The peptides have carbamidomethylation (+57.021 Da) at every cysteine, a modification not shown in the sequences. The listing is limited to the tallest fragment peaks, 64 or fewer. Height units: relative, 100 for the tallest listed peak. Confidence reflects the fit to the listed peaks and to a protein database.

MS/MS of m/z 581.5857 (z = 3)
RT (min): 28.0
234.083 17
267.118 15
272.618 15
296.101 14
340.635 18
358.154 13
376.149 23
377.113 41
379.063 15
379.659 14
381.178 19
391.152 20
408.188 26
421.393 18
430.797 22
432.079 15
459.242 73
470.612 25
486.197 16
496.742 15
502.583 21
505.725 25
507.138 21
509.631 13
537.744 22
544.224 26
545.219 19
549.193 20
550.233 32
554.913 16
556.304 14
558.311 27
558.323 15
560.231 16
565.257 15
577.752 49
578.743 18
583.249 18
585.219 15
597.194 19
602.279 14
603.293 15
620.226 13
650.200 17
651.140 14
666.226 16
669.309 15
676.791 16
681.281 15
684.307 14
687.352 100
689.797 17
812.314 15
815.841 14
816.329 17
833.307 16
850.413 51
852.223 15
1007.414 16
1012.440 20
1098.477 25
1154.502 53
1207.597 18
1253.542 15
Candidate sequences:
1) LDM[Oxidation]NVGSCYEVHFR (0.99)
Modifications: oxidation on M3
Matched intensity: 33%
Bonds covered: 7 of 13
Order not shown by the fragments: L1-M3, N4-V5, G6-S7, H12-R14
Fragment annotation:
234.083 17 <?>
267.118 15 <?>
272.618 15 <?>
296.101 14 <?>
340.635 18 <?>
358.154 13 <?>
376.149 23 <b3>
377.113 41 <internal DM[Oxidation]N>
379.063 15 <?>
379.659 14 <?>
381.178 19 <?>
391.152 20 <?>
408.188 26 <?>
421.393 18 <?>
430.797 22 <?>
432.079 15 <?>
459.242 73 <y3>
470.612 25 <?>
486.197 16 <?>
496.742 15 <?>
502.583 21 <?>
505.725 25 <y7++>
507.138 21 <?>
509.631 13 <?>
537.744 22 <?>
544.224 26 <?>
545.219 19 <?>
549.193 20 <?>
550.233 32 <?>
554.913 16 <?>
556.304 14 <?>
558.311 27 <y4>
558.323 15 <?>
560.231 16 <?>
565.257 15 <?>
577.752 49 <y9++>
578.743 18 <?>
583.249 18 <?>
585.219 15 <?>
597.194 19 <?>
602.279 14 <?>
603.293 15 <?>
620.226 13 <?>
650.200 17 <?>
651.140 14 <?>
666.226 16 <?>
669.309 15 <?>
676.791 16 <?>
681.281 15 <?>
684.307 14 <y11++>
687.352 100 <y5>
689.797 17 <?>
812.314 15 <?>
815.841 14 <?>
816.329 17 <?>
833.307 16 <?>
850.413 51 <y6>
852.223 15 <?>
1007.414 16 <?>
1012.440 20 <?>
1098.477 25 <?>
1154.502 53 <y9>
1207.597 18 <?>
1253.542 15 <?>

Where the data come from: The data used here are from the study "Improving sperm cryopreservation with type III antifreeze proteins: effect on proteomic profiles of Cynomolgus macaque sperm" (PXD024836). Experimental condition: organism: Macaca fascicularis; material: sperm. Proteins were cut into peptides with trypsin. Data acquired on timsTOF Pro.